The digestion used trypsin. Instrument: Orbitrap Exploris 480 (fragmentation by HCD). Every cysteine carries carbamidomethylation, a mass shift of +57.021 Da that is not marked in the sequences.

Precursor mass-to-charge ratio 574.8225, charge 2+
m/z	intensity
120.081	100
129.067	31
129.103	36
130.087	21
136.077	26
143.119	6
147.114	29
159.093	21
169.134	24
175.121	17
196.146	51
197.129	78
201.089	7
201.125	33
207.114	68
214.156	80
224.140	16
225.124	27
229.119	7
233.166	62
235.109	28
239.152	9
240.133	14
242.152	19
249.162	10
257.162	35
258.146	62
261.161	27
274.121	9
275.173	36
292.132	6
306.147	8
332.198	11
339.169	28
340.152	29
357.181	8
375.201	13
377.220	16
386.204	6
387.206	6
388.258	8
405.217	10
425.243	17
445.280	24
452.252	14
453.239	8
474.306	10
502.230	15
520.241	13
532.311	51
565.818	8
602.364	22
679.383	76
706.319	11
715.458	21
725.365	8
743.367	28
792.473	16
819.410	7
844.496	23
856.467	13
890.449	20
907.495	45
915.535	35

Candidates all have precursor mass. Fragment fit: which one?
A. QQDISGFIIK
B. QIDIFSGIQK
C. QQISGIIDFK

B, namely QIDIFSGIQK. Matched b and y ions by option: 1 for A, 10 for B and 1 for C.

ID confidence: 99%
Marked peaks: 120.08 -> F immonium, 129.10 -> y1-H2O, 130.09 -> y1-NH3, 147.11 -> y1, 201.13 -> int ID-CO, 207.11 -> int FS-CO, 214.16 -> a2, 224.14 -> b2-H2O, 225.12 -> b2-NH3, 229.12 -> int ID, 233.17 -> int IF-CO, 235.11 -> int FS, 242.15 -> b2, 257.16 -> y2-H2O, 258.15 -> y2-NH3, 261.16 -> int IF, 274.12 -> int FSG-H2O, 275.17 -> y2, 292.13 -> int FSG, 339.17 -> b3-H2O, 340.15 -> b3-NH3, 357.18 -> b3, 386.20 -> int SGIQ, 388.26 -> y3, 405.22 -> int IFSG, 445.28 -> y4, 452.25 -> b4-H2O, 453.24 -> b4-NH3, 532.31 -> y5, 565.82 -> p-H2O^2, 679.38 -> y6, 792.47 -> y7, 856.47 -> b8-H2O, 907.50 -> y8